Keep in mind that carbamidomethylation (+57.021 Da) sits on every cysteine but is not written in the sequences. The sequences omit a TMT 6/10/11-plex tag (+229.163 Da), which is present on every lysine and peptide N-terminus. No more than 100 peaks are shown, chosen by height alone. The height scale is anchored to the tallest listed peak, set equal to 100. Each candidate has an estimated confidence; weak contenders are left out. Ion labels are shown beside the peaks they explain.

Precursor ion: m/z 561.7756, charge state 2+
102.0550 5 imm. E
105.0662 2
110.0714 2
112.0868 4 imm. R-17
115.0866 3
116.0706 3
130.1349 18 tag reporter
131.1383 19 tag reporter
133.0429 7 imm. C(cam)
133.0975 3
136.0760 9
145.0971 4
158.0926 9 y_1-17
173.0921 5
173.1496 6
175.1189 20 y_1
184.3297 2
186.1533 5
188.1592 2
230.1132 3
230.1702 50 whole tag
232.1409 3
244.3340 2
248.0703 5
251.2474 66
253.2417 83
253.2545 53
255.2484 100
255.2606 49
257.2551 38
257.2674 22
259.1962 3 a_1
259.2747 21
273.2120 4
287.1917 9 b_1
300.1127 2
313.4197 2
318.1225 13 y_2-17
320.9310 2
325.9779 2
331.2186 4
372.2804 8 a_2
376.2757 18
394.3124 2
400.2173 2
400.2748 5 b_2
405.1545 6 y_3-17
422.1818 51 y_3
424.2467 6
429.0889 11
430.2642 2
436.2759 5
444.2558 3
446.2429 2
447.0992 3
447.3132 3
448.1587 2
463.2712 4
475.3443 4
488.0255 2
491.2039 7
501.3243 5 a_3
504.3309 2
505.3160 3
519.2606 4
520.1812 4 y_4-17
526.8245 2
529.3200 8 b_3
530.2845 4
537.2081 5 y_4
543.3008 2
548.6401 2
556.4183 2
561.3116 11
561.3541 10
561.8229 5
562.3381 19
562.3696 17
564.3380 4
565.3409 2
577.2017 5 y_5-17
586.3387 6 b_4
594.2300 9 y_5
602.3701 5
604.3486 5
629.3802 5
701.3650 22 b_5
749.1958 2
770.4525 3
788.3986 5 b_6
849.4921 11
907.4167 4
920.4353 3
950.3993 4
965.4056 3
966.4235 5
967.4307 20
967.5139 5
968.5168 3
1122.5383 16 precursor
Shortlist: {"GLEGN[Deamidated]SCR": "very strong"}
Modifications: deamidation on N5 | Monoisotopic mass: 1121.5338 Da | Precursor mass error: +2.5 ppm | Explained intensity: 29% | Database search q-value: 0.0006 | Organism: Cyprinodon variegatus | Observed mass: 1121.537 Da

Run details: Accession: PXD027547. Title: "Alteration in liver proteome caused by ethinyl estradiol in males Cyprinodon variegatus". The origin of the sample is Cyprinodon variegatus. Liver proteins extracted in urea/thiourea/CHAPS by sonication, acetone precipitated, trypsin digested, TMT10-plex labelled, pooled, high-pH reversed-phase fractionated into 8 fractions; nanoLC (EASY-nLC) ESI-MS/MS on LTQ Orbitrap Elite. Experimental condition: run type: fraction series; material: liver; sex: male; TMT mix: 5 ethinyl estradiol 100 ng/L pools and 5 solvent control (DMSO) pools; time: 7 days exposure. The digest was prepared with trypsin. For these measurements the instrument was LTQ Orbitrap Elite.